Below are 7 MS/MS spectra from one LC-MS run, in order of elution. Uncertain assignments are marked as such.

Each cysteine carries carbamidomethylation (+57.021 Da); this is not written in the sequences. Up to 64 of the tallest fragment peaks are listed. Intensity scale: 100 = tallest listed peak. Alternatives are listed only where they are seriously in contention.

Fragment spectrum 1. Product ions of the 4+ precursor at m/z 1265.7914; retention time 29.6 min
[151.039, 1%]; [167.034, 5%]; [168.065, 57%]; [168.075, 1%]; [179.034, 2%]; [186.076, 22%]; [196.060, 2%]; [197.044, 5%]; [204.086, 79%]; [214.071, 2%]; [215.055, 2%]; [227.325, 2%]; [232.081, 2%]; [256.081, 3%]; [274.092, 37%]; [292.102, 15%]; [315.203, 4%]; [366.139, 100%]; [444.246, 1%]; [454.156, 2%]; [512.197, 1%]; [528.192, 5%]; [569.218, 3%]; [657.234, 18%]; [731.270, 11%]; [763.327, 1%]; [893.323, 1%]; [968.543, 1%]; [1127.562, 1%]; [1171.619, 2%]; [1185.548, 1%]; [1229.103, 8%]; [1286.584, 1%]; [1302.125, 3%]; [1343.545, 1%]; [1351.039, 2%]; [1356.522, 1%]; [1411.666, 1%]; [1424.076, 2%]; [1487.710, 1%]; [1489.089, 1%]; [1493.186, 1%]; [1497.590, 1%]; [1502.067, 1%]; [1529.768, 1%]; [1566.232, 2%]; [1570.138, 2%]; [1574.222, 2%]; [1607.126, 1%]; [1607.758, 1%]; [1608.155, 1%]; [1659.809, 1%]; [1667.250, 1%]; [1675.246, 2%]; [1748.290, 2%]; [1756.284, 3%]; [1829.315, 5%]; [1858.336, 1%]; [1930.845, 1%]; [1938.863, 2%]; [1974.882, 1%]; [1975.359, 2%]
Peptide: unknown
Observed mass: 5059.136 Da

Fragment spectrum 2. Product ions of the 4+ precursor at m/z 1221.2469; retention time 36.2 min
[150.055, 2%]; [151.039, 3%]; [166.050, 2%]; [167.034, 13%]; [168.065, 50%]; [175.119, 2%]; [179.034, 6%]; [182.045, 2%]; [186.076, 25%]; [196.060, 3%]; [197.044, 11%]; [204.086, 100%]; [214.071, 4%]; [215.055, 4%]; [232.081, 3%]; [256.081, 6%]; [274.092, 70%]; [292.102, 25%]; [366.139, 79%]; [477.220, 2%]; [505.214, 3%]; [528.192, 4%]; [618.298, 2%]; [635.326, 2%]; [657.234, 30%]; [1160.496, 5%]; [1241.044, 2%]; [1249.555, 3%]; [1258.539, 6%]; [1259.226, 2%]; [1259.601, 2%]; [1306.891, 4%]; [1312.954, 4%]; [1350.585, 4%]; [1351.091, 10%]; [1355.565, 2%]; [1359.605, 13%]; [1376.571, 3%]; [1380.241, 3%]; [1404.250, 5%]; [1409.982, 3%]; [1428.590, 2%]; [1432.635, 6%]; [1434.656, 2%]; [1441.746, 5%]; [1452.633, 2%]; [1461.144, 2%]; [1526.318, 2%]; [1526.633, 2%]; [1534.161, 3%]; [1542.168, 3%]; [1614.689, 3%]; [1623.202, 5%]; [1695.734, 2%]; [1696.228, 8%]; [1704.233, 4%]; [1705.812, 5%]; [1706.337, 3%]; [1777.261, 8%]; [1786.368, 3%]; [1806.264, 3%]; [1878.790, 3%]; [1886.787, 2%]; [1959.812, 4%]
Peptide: QQQHLFGSNVTDCSGNFCLFR with an N-glycan of about 2367 Da, composition not settled
Conf.: 90%
Observed mass: 4880.958 Da
Peak annotations: 168.065 [oxonium HexNAc-2H2O], 175.119 [y1], 186.076 [oxonium HexNAc-H2O], 204.086 [oxonium HexNAc], 274.092 [oxonium NeuAc-H2O], 292.102 [oxonium NeuAc], 366.139 [oxonium HexHexNAc], 505.214 [b4-NH3], 528.192 [oxonium Hex2HexNAc], 618.298 [b5-NH3], 635.326 [b5], 657.234 [oxonium HexHexNAcNeuAc], 1160.496 [y9], 1359.605 [Y1²⁺], 1376.571 [y11], 1461.144 [Y2²⁺], 1542.168 [Y3²⁺], 1623.202 [Y4²⁺], 1704.233 [Y5²⁺]

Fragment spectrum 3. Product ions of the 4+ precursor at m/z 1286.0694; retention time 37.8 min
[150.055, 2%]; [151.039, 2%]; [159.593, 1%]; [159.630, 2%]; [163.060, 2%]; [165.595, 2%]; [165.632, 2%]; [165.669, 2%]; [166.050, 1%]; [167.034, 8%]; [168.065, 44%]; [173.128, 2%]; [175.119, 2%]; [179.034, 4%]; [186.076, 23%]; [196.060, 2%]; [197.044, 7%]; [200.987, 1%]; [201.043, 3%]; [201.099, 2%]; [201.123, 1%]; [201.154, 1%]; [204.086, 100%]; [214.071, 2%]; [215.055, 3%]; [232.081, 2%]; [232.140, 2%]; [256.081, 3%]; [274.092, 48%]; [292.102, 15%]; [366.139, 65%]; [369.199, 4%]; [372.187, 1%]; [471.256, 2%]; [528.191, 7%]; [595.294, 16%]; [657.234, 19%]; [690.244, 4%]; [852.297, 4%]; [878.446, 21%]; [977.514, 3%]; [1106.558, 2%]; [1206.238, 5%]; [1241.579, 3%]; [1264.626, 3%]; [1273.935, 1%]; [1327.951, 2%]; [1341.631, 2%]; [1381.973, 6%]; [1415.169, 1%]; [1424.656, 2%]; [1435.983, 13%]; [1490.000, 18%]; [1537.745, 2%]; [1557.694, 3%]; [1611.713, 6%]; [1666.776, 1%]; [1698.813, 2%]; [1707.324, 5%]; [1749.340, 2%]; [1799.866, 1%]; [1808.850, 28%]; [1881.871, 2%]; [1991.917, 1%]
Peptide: SLGNVNFTVSAEALESQELCGTEVPSVPEHGR carrying about 1728 Da of N-glycan of unsettled composition
Conf.: 90%
Observed mass: 5140.248 Da
Peak annotations: 168.065 [oxonium HexNAc-2H2O], 173.128 [a2], 175.119 [y1], 186.076 [oxonium HexNAc-H2O], 201.123 [b2], 204.086 [oxonium HexNAc], 232.140 [y2], 366.139 [oxonium HexHexNAc], 369.199 [y3], 372.187 [b4], 471.256 [b5], 528.191 [oxonium Hex2HexNAc], 595.294 [y5], 878.446 [y8], 977.514 [y9], 1106.558 [y10], 1206.238 [Y1³⁺], 1241.579 [y23²⁺], 1264.626 [y12], 1273.935 [Y2³⁺], 1327.951 [Y3³⁺], 1341.631 [y25²⁺], 1381.973 [Y4³⁺], 1415.169 [y26²⁺], 1424.656 [y13], 1435.983 [Y5³⁺], 1537.745 [y14], 1666.776 [y15], 1707.324 [Y0²⁺], 1808.850 [Y1²⁺], 1881.871 [y17]

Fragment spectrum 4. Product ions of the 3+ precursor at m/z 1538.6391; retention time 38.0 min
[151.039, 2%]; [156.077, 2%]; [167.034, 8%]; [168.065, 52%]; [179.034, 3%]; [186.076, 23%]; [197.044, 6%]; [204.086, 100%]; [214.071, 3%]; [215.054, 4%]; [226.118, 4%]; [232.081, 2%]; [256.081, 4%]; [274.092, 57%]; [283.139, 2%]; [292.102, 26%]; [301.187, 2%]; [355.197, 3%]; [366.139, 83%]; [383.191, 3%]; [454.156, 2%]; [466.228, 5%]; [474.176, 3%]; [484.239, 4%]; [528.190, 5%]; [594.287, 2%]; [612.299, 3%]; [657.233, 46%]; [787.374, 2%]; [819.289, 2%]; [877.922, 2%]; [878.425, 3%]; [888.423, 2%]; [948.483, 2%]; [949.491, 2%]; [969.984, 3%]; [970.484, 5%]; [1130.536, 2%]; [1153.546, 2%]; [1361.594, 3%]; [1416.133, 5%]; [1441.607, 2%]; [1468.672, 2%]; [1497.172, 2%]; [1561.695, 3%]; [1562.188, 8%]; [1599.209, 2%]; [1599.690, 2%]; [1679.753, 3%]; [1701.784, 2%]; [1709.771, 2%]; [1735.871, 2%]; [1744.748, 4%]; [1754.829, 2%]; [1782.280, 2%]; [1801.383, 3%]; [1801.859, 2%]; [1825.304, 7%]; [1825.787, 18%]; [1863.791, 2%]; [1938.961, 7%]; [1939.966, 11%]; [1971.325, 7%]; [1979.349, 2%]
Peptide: ALPQPQNVTSLLGCTH plus an N-glycan near 2878 Da; its composition is open
Conf.: 90%
Observed mass: 4612.895 Da
Peak annotations: 156.077 [y1], 168.065 [oxonium HexNAc-2H2O], 186.076 [oxonium HexNAc-H2O], 204.086 [oxonium HexNAc], 226.118 [internal PQ], 274.092 [oxonium NeuAc-H2O], 292.102 [oxonium NeuAc], 366.139 [oxonium HexHexNAc], 474.176 [y4], 528.190 [oxonium Hex2HexNAc], 657.233 [oxonium HexHexNAcNeuAc], 787.374 [y7], 888.423 [y8], 969.984 [Y1²⁺], 970.484 [Y1²⁺ 13C], 1735.871 [Y0], 1938.961 [Y1], 1939.966 [Y1 13C]

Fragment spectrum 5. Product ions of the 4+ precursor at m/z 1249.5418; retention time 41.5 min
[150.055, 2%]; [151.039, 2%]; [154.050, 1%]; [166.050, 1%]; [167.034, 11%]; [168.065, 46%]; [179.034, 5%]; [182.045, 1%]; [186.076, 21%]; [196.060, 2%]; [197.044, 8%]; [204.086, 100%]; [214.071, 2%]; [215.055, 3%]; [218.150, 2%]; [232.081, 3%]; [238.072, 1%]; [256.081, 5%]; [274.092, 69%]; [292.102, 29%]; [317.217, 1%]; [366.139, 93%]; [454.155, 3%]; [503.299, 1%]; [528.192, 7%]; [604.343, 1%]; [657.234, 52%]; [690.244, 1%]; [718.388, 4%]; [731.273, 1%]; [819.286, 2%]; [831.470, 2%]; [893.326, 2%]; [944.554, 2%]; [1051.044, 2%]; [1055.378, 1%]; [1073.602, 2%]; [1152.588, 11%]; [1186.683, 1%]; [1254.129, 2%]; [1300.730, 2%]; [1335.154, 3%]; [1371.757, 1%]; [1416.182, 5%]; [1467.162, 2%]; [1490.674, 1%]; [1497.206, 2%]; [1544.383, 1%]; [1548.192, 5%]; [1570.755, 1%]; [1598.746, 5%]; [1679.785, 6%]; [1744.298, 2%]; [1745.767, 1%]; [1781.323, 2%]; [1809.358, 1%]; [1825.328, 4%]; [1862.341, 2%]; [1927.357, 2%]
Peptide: VLSNNSDANLELINTWVAK with an N-glycan of about 2894 Da, composition not settled
Conf.: 90%
Observed mass: 4994.138 Da
Peak annotations: 168.065 [oxonium HexNAc-2H2O], 186.076 [oxonium HexNAc-H2O], 204.086 [oxonium HexNAc], 218.150 [y2], 274.092 [oxonium NeuAc-H2O], 292.102 [oxonium NeuAc], 317.217 [y3], 366.139 [oxonium HexHexNAc], 503.299 [y4], 528.192 [oxonium Hex2HexNAc], 604.343 [y5], 657.234 [oxonium HexHexNAcNeuAc], 718.388 [y6], 831.470 [y7], 944.554 [y8], 1051.044 [Y0²⁺], 1073.602 [y9], 1152.588 [Y1²⁺], 1186.683 [y10], 1254.129 [Y2²⁺], 1300.730 [y11], 1335.154 [Y3²⁺], 1371.757 [y12], 1416.182 [Y4²⁺], 1497.206 [Y5²⁺]

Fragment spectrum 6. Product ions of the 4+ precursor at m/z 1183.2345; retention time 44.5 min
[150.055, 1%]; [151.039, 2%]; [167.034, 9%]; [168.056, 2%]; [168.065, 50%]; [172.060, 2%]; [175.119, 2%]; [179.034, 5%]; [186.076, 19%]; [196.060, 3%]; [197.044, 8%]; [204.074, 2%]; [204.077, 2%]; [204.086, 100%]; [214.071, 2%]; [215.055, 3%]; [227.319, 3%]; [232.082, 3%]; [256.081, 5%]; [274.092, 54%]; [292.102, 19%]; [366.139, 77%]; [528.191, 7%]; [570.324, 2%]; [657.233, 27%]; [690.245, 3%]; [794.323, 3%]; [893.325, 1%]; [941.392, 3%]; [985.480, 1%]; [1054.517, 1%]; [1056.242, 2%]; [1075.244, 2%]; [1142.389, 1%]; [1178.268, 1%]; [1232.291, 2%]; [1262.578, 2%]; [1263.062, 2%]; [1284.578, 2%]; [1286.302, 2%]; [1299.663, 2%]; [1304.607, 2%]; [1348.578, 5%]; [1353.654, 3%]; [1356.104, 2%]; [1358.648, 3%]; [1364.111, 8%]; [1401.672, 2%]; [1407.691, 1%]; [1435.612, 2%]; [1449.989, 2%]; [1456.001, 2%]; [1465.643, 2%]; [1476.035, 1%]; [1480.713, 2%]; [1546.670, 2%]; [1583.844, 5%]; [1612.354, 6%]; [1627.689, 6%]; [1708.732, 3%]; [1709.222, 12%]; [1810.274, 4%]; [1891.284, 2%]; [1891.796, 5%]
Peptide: QLEEFLN[Glycan:HexNAc4Hex5NeuAc2]QSSPFYFWM[Oxidation]NGDR as its M+1 isotope
Conf.: 90%
Modified residues: an N-glycan of composition HexNAc4Hex5NeuAc2 on N7 and oxidation on M16
Monoisotopic mass: 4727.8890 Da
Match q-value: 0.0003
Observed mass: 4728.909 Da (M+1 peak)
Stretches of unproven order: Q1-S9, P11-Y13, W15-D19
Peak annotations: 168.065 [oxonium HexNAc-2H2O], 175.119 [y1], 186.076 [oxonium HexNAc-H2O], 204.086 [oxonium HexNAc], 274.092 [oxonium NeuAc-H2O], 292.102 [oxonium NeuAc], 366.139 [oxonium HexHexNAc], 528.191 [oxonium Hex2HexNAc], 657.233 [oxonium HexHexNAcNeuAc], 794.323 [y6], 941.392 [y7], 1262.578 [Y0²⁺], 1284.578 [y10-CH4SO], 1348.578 [y10], 1364.111 [Y1²⁺], 1435.612 [y11], 1465.643 [Y2²⁺], 1546.670 [Y3²⁺], 1627.689 [Y4²⁺], 1708.732 [Y5²⁺], 1709.222 [Y5²⁺ 13C]

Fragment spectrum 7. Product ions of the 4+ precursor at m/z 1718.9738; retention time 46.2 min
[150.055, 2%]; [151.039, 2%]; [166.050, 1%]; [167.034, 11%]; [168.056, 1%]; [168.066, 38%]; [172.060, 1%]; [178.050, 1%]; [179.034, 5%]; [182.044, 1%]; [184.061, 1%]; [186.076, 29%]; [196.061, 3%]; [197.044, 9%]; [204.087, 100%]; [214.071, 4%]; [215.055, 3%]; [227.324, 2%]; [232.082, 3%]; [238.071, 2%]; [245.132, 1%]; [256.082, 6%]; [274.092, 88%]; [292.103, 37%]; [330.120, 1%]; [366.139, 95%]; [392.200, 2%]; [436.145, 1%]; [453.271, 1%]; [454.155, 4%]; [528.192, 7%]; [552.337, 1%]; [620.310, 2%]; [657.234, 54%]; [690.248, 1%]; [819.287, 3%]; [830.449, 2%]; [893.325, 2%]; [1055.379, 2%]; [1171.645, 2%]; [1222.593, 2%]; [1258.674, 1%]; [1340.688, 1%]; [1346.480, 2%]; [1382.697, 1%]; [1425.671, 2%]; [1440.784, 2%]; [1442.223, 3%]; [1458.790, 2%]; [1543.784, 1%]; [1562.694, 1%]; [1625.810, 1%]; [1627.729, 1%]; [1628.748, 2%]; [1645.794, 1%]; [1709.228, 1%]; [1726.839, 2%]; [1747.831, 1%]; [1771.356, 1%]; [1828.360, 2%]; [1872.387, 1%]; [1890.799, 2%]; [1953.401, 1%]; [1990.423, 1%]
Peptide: MLFVEPILEVSSLPTTNSTTNSATK plus an N-glycan near 4191 Da; its composition is open, taking the precursor as the M+1 isotope peak
Conf.: 90%
Observed mass: 6871.866 Da
Peak annotations: 168.066 [oxonium HexNAc-2H2O], 186.076 [oxonium HexNAc-H2O], 204.087 [oxonium HexNAc], 245.132 [b2], 274.092 [oxonium NeuAc-H2O], 292.103 [oxonium NeuAc], 366.139 [oxonium HexHexNAc], 392.200 [b3], 453.271 [internal EPIL], 528.192 [oxonium Hex2HexNAc], 552.337 [internal PILEV], 620.310 [b5], 657.234 [oxonium HexHexNAcNeuAc], 830.449 [b7], 1171.645 [b10], 1222.593 [y12], 1258.674 [b11], 1340.688 [Y0²⁺], 1440.784 [b13-H2O], 1442.223 [Y1²⁺], 1458.790 [b13]

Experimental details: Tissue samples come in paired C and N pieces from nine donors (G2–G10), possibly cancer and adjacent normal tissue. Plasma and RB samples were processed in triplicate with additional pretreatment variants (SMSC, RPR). Sample details: material: plasma. Proteolytic enzyme: trypsin. MS2 fragmentation method: HCD.